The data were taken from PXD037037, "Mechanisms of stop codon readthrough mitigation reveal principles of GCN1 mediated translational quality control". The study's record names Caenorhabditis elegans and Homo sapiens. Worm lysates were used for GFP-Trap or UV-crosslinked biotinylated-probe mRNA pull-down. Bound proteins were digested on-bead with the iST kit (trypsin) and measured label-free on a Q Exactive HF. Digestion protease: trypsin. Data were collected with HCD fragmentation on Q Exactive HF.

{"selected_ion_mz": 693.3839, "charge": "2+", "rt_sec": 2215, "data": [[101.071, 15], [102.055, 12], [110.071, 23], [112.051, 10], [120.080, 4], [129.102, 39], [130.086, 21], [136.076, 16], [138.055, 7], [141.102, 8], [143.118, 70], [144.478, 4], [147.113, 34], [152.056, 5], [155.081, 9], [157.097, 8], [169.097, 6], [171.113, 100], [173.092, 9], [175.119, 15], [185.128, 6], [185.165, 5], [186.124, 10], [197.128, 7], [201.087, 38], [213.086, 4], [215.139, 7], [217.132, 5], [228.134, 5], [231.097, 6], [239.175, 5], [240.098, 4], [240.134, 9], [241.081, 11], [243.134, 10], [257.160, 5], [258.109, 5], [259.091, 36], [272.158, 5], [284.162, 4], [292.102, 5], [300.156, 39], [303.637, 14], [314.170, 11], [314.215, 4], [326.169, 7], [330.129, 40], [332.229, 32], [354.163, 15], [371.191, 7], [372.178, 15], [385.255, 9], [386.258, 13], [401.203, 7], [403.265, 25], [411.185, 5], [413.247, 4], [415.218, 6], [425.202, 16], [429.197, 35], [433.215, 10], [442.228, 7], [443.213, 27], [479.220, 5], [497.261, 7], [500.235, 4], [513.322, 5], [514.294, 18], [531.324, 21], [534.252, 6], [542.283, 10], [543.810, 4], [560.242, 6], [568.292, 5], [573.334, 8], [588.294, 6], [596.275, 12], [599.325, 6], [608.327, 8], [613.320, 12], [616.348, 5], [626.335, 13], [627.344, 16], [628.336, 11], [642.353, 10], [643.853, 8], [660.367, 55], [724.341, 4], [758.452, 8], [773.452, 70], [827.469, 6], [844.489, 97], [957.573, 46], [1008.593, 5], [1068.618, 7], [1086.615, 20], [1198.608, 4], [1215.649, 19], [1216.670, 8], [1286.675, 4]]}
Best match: VAEELALEQAK(+57.02)K
Estimated probability: 90%
Mods: carbamidomethylation on K11
Mass error: -2.1 ppm
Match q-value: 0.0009
Source protein: MICOS complex subunit MIC19 (CHCHD3, Q9NX63)
Residues: 66-77
Species: Homo sapiens
Precursor neutral mass: 1384.753 Da
Matched peaks: 101.071 (imm. Q), 102.055 (imm. E), 129.102 (y1-H2O+), 130.086 (y1-NH3+), 143.118 (a2+), 147.113 (y1+), 171.113 (b2+), 173.092 (AE-CO internal), 185.128 (LA internal), 201.087 (AE internal), 215.139 (EL-CO internal), 231.097 (EE-CO internal), 240.098 (EQ-H2O internal), 241.081 (EE-H2O internal), 243.134 (EL internal), 257.160 (AK(+57.02) internal), 258.109 (EQ internal), 259.091 (EE internal), 272.158 (a3+), 300.156 (b3+), 314.170 (ELA internal), 330.129 (AEE internal), 332.229 (y2+), 354.163 (EEL-H2O internal), 371.191 (LEQ internal), 372.178 (EEL internal), 385.255 (y3-H2O+), 401.203 (a4+), 403.265 (y3+), 411.185 (b4-H2O+), 429.197 (b4+), 442.228 (ALEQ internal), 443.213 (AEEL internal), 514.294 (y4-NH3+), 531.324 (y4+), 542.283 (b5+), 543.810 (y9++), 599.325 (y10-H2O++), 608.327 (y10++), 613.320 (b6+), 642.353 (y5-H2O+), 643.853 (y11++), 660.367 (y5+), 773.452 (y6+), 827.469 (y7-NH3+), 844.489 (y7+), 957.573 (y8+), 1086.615 (y9+), 1215.649 (y10+)